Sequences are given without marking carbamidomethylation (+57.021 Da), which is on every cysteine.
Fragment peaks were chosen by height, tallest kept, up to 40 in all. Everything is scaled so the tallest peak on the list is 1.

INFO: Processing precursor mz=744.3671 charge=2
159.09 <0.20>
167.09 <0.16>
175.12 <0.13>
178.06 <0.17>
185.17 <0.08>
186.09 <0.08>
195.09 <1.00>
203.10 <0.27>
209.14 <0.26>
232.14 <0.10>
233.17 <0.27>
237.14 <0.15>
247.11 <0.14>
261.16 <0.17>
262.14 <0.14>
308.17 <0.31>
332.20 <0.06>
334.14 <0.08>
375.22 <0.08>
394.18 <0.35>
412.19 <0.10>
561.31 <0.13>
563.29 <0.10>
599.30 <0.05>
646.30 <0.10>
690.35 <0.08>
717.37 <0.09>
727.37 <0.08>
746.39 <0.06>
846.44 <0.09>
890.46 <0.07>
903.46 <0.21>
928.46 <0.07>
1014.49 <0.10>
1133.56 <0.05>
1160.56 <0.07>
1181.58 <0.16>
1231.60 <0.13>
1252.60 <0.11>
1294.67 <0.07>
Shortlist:
#1 HVDFQETWANLK - low, 60%
#2 DCRKFYICIGR - very low, 15%
#3 none of these - very low, 25%
Different peptides fit this precursor.
Observed mass: 1486.720 Da
Peaks accounted for, assuming the first:
159.09 <0.20> [W immonium]
167.09 <0.16> [?]
175.12 <0.13> [?]
178.06 <0.17> [?]
185.17 <0.08> [?]
186.09 <0.08> [?]
195.09 <1.00> [?]
203.10 <0.27> [?]
209.14 <0.26> [a2+]
232.14 <0.10> [?]
233.17 <0.27> [?]
237.14 <0.15> [b2+]
247.11 <0.14> [?]
261.16 <0.17> [?]
262.14 <0.14> [?]
308.17 <0.31> [?]
332.20 <0.06> [?]
334.14 <0.08> [b3-H2O+]
375.22 <0.08> [?]
394.18 <0.35> [?]
412.19 <0.10> [?]
561.31 <0.13> [?]
563.29 <0.10> [?]
599.30 <0.05> [?]
646.30 <0.10> [?]
690.35 <0.08> [?]
717.37 <0.09> [?]
727.37 <0.08> [?]
746.39 <0.06> [?]
846.44 <0.09> [?]
890.46 <0.07> [?]
903.46 <0.21> [?]
928.46 <0.07> [?]
1014.49 <0.10> [?]
1133.56 <0.05> [?]
1160.56 <0.07> [?]
1181.58 <0.16> [?]
1231.60 <0.13> [?]
1252.60 <0.11> [?]
1294.67 <0.07> [?]

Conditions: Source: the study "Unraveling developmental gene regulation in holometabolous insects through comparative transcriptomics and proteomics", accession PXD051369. Sample from Bombyx mori. Experimental condition: material: whole animal; time: pupa, day 3 post-pupation; stage: pupa. Protease for the digest: trypsin. Instrument: Orbitrap Exploris 480; fragmentation: HCD.